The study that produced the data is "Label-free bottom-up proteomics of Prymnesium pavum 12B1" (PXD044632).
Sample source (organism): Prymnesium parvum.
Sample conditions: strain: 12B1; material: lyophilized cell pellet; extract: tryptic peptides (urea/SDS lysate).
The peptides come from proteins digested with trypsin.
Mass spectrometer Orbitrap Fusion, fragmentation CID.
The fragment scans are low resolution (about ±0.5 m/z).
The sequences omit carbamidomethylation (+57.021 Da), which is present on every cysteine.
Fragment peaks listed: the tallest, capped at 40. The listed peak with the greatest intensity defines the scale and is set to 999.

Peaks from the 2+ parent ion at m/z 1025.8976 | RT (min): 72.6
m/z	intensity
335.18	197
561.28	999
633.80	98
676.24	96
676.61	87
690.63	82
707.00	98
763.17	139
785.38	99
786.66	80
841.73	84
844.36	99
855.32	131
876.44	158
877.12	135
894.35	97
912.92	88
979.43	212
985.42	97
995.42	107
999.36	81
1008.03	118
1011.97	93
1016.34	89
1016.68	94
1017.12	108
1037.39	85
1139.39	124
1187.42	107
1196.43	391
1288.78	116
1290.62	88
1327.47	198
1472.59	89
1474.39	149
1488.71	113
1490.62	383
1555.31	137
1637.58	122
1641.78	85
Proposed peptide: SVLNYM(ox)MGCDTSDPECR
How sure: fairly confident
Modifications: oxidation on M6 | Elemental formula: C80H127N23O32S4 | Calculated mass: 2049.7900 Da | Bonds covered: 12 of 16 | Source protein: Uncharacterized protein (AB1Y20_017598, A0AB34JKP4) | Organism: Prymnesium parvum | Observed mass: 2049.781 Da | Residues the ladder does not order: S1-L3, P14-E15, C16-R17
Fragment annotation: 561.28 y4, 1196.43 y10, 1490.62 b13, 979.43 y8, 1327.47 y11, 335.18 y2, 876.44 y14++, 1474.39 y12, 763.17 y6, 855.32 b7, 1139.39 y9, 1637.58 y13, 1017.12 parent-H2O++, 1187.42 b10, 894.35 b8-H2O, 676.24 y5, 1472.59 b13-H2O